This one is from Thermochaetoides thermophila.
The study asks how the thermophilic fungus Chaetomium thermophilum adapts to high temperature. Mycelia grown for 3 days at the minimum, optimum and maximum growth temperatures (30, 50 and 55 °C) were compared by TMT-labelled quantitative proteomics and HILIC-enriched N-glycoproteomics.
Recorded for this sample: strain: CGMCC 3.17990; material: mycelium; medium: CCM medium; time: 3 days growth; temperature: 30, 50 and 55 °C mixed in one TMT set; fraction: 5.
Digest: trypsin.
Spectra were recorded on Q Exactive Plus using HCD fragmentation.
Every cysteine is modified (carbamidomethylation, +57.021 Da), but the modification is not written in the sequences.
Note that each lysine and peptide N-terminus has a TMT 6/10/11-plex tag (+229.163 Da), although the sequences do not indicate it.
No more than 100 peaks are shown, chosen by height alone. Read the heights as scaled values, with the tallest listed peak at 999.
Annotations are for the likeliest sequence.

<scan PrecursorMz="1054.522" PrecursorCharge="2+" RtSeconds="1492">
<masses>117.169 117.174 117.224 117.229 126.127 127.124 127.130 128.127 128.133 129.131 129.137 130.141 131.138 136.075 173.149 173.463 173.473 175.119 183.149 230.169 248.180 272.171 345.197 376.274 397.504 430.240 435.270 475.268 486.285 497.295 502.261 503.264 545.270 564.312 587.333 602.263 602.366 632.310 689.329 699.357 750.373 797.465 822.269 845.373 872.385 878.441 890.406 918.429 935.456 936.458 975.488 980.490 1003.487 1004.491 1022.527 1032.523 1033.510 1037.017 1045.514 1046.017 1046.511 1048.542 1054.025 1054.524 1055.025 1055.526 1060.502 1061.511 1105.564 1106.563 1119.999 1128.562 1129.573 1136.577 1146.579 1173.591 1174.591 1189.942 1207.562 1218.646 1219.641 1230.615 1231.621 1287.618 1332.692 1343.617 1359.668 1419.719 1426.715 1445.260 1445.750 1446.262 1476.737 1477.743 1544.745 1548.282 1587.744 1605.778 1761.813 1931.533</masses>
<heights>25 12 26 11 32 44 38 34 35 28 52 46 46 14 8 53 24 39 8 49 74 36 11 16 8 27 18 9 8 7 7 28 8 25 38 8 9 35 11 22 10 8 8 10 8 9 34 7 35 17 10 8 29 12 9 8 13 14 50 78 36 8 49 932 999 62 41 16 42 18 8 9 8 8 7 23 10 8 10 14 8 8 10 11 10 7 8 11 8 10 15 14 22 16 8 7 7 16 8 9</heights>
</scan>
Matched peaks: y1 175.119, y3 435.270, y4 564.312, y6 750.373, y8 878.441, y9 935.456, y10 1048.542, y11 1105.564, y12 1218.646, y13 1332.692, y14 1419.719, y15 1476.737, y16 1605.778, b3 503.264, b4 632.310, b5 689.329, b7 890.406, b8 1003.487, b9 1060.502, b10 1173.591, b11 1230.615, b12 1287.618, b15 1544.745, y9-NH3 918.429, b7-H2O 872.385, a3 475.268, a8 975.488, precursor-H2O(2+) 1045.514, precursor-NH3(2+) 1046.017, precursor(2+) 1054.524, cleaved tag 230.169, tag reporter 126.127, tag reporter 127.124, tag reporter 127.130, tag reporter 128.127, tag reporter 128.133, tag reporter 129.131, tag reporter 129.137, tag reporter 130.141, tag reporter 131.138, y9+i 936.458, b8+i 1004.491, precursor-NH3(2+)+i 1046.511, precursor(2+)+i 1055.025, precursor(2+)+2i 1055.526, b9+i 1061.511, y11+i 1106.563, b10+i 1174.591, y12+i 1219.641, b11+i 1231.621, y15+i 1477.743
Hits:
- GSEEGSNLGIGGAGEEFLR	99%
Intensity explained: 81%
Bonds covered: 14 of 18
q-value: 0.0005